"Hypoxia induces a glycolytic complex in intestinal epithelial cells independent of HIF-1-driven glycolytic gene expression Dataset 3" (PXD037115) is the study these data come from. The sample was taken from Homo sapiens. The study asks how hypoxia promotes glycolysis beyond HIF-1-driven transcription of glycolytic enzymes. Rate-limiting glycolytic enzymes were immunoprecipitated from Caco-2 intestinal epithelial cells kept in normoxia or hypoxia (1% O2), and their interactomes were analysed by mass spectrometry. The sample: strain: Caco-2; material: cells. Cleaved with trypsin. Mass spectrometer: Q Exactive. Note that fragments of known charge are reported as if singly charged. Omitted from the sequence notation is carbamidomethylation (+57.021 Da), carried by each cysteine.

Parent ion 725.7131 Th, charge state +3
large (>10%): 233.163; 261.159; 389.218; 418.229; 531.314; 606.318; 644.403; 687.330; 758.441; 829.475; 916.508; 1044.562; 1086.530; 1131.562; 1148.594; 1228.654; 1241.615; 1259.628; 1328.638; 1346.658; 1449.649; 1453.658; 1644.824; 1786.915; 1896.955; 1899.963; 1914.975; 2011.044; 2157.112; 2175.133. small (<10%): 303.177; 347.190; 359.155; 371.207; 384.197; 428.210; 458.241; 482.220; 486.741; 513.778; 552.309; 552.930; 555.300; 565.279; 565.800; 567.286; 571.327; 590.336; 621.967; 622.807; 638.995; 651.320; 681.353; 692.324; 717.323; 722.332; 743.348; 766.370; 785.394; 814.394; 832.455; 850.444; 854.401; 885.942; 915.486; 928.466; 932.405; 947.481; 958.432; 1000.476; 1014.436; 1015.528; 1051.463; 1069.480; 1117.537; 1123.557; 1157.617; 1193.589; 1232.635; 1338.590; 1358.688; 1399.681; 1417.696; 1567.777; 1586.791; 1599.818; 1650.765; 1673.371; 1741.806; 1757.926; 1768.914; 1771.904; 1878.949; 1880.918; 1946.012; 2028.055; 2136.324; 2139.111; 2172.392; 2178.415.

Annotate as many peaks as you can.
347.190 (y3 +EAK), 418.229 (y4 +A), 531.314 (y5 +L), 644.403 (y6 +L), 758.441 (y7 +N), 829.475 (y8 +A), 916.508 (y9 +S), 1044.562 (y10 +Q), 1228.654 (y12 +PS), 1586.791 (y15 +KDD), 850.444 (y16++ +L), 1786.915 (y17 +S), 1914.975 (y18 +Q), 638.995 (y18+++), 2028.055 (y19 +I), 261.159 (b2 +FI), 389.218 (b3 +Q), 832.455 (b7), 947.481 (b8 +D), 1131.562 (b10 +PS), 1259.628 (b11 +Q), 1346.658 (b12 +S), 1417.696 (b13 +A), 766.370 (b14++ +N), 1644.824 (b15 +L), 1757.926 (b16 +L), 513.778 (y10-H2O++), 606.318 (y12-NH3++), 785.394 (y15-NH3++), 1768.914 (y17-H2O), 1896.955 (y18-H2O), 371.207 (b3-H2O), 458.241 (b4-H2O), 571.327 (b5-H2O), 1241.615 (b11-H2O), 1328.638 (b12-H2O), 1399.681 (b13-H2O), 814.394 (b15-NH3++), 233.163 (a2), 2175.133 (p), 359.155 (int KDD)

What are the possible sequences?
FIQSLKDDPSQSANLLAEAK [0.99]